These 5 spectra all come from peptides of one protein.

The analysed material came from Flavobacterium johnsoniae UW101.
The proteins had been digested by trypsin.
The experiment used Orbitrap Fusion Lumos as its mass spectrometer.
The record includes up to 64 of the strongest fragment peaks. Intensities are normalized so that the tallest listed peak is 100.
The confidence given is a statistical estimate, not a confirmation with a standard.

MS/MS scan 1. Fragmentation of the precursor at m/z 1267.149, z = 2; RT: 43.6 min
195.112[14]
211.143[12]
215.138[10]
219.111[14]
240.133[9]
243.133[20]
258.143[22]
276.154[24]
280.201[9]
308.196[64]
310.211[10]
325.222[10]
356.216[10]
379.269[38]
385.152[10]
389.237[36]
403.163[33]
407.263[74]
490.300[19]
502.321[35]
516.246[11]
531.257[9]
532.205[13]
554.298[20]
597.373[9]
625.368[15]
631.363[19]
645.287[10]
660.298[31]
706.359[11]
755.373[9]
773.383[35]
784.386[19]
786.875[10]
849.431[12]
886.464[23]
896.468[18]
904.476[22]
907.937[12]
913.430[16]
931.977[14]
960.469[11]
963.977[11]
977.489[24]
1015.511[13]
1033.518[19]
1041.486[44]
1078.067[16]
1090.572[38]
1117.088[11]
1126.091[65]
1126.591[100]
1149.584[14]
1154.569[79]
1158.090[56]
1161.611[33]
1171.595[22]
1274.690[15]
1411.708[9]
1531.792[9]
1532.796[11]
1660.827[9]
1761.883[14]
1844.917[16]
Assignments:
1126.591: y19-64^2 M+1
407.263: int. PPLV
1126.091: y19-64^2
308.196: int. PPL
1158.090: y19^2
389.237: y3
502.321: y4
1161.611: y9
403.163: int. EC[+57.0215]L
276.154: y2
886.464: y7-18
258.143: y2-18
904.476: y7
554.298: int. PPLVM[+15.9949]
1033.518: y8
631.363: y5
1844.917: y15-64
625.368: b6
1274.690: y10
219.111: b2
1761.883: y14
1149.584: y19-17^2
1015.511: y8-18
532.205: int. EC[+57.0215]LE
516.246: int. C[+57.0215]LEI
1532.796: y12 M+1
385.152: int. EC[+57.0215]L-18
356.216: int. LEI
310.211: int. PLV
597.373: a6
1531.792: y12
1660.827: y13
531.257: int. IKEC[+57.0215]
Proposed peptide: FAPPLVM[+15.9949]TEEQIKEC[+57.0215]LEIIEK - 0.90

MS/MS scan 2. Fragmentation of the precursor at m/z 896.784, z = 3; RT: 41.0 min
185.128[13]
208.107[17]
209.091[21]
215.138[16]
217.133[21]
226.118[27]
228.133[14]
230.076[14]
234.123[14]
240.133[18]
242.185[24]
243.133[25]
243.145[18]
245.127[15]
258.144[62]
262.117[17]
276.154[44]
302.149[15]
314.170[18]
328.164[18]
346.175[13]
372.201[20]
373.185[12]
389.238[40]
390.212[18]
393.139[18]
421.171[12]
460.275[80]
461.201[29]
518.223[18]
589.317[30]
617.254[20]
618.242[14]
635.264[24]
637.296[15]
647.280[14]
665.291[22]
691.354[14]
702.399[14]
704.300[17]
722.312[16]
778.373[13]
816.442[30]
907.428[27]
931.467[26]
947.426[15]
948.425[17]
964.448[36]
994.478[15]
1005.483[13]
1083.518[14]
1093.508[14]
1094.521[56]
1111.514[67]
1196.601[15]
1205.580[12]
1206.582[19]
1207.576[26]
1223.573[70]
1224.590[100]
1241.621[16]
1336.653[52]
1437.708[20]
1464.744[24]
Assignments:
1224.590: b11
460.275: y4
1223.573: y10
1111.514: b10
258.144: y2-18
1336.653: y11
276.154: y2
389.238: y3
964.448: b9
816.442: y7
589.317: y5
461.201: int. PFTD
907.428: b8
226.118: b2-17
931.467: y8
1207.576: b11-17
243.133: int. IE
242.185: int. IK
1464.744: y12
665.291: int. PFTDGF
217.133: int. PF-28
372.201: b3-18
1206.582: b11-18
518.223: int. PFTDG
243.145: b2
328.164: int. PFT-18
314.170: int. LEA
390.212: b3
393.139: int. YDN
948.425: b9-17 M+1
262.117: int. NF
215.138: int. IE-28
947.426: b9-17
1196.601: a11
245.127: int. PF
302.149: int. FGP
1083.518: a10
230.076: int. DN
691.354: b6
228.133: int. NL
234.123: int. NF-28
702.399: y6
1093.508: b10-18
346.175: int. PFT
185.128: int. AL
421.171: int. FTDG
373.185: b3-17
Proposed peptide: KNFGPFTDGFIKIEYDNLEALEK - 0.99

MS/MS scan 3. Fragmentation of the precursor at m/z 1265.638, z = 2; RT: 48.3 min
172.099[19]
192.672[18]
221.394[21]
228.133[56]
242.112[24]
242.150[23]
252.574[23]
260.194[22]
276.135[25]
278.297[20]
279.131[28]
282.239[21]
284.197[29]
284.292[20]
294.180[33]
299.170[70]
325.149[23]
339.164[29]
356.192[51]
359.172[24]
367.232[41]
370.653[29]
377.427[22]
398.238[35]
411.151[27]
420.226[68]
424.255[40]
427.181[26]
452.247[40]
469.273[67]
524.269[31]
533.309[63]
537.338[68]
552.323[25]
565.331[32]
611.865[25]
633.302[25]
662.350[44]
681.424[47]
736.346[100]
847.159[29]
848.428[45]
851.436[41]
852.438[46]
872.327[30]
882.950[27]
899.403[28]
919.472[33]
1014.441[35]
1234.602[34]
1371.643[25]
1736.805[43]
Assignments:
299.170: int. LNA
420.226: y3
469.273: b5
533.309: y4
681.424: b7
848.428: y6
662.350: y5
452.247: b5-17
398.238: b4
1234.602: y10
919.472: y7
565.331: b6-17
284.197: b3
260.194: y2
Proposed peptide: GLLNAIVINSGEDSDLAWEIC[+57.0215]LK - 0.99

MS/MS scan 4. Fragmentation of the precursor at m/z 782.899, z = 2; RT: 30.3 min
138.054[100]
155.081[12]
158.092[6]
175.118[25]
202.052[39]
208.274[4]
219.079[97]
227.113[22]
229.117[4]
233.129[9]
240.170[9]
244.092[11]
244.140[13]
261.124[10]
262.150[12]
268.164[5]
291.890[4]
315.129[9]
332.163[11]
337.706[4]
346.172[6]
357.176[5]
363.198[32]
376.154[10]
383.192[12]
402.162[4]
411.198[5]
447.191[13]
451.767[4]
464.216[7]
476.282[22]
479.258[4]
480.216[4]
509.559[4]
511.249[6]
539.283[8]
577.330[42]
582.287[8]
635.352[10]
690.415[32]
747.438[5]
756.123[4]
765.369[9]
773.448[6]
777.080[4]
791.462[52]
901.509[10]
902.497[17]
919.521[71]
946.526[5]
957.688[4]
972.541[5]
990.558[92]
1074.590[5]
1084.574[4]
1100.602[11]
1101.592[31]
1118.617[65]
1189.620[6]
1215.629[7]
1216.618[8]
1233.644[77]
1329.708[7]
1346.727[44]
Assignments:
219.079: b2
990.558: y9
1233.644: y11
919.521: y8
1118.617: y10
791.462: y7
1346.727: y12
577.330: y5
690.415: y6
363.198: y3
1101.592: y10-17
175.118: y1
476.282: y4
902.497: y8-17
447.191: b4
244.140: y2-18
262.150: y2
155.081: b2-64
383.192: b4-64
1100.602: y10-18
332.163: b3
244.092: int. DQ
901.509: y8-18
376.154: int. M[+15.9949]ID
261.124: int. M[+15.9949]I
315.129: int. DQA
582.287: b6-64
1216.618: y11-17
1215.629: y11-18
1329.708: y12-17
346.172: y3-17
511.249: b5-64
773.448: y7-18
158.092: y1-17
972.541: y9-18
268.164: b3-64
357.176: int. IDQ
229.117: int. ID
Proposed peptide: AM[+15.9949]IDQAQTLTLTSR - 0.99

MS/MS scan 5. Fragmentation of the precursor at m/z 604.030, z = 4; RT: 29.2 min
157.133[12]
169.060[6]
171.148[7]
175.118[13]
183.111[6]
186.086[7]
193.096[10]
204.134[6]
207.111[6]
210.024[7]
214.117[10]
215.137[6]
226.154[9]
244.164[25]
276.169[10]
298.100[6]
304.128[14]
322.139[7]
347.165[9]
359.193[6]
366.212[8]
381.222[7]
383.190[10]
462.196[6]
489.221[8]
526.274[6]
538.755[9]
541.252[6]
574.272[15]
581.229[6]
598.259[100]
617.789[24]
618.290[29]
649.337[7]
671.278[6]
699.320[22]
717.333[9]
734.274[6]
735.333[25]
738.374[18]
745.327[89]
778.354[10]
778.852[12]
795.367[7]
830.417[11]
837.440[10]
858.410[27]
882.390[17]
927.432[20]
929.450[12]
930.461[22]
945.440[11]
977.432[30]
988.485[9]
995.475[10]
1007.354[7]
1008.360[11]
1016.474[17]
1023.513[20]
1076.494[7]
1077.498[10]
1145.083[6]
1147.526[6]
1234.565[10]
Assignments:
598.259: b4
745.327: b5
977.432: y8
618.290: y11^2 M+1
858.410: b6
244.164: y2
735.333: y6
617.789: y11^2
699.320: y12^2
927.432: b7-18
1016.474: b8
574.272: y10^2
304.128: int. SAY-18
778.852: y14^2 M+1
830.417: a6
945.440: b7
778.354: y14^2
214.117: int. VN
1234.565: y11
226.154: y2-18
717.333: a5
538.755: y9^2
988.485: a8
489.221: y8^2
381.222: y3
186.086: int. QG
322.139: int. SAY
1076.494: y9
1147.526: y10
581.229: b4-17
541.252: y4
Proposed peptide: RYYDFLSAYSAVNQGHC[+57.0215]HPK - 0.99

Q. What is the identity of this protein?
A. ornithine aminotransferase (Fjoh_4657, A5FAX1).

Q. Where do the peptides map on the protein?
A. RYYDFLSAYSAVNQGHCHPK (49-68), AMIDQAQTLTLTSR (72-85), KNFGPFTDGFIKIEYDNLEALEK (167-189), GLLNAIVINSGEDSDLAWEICLK (350-372), FAPPLVMTEEQIKECLEIIEK (390-410).

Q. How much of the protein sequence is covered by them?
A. They account for 101 of the protein's 417 residues (24%).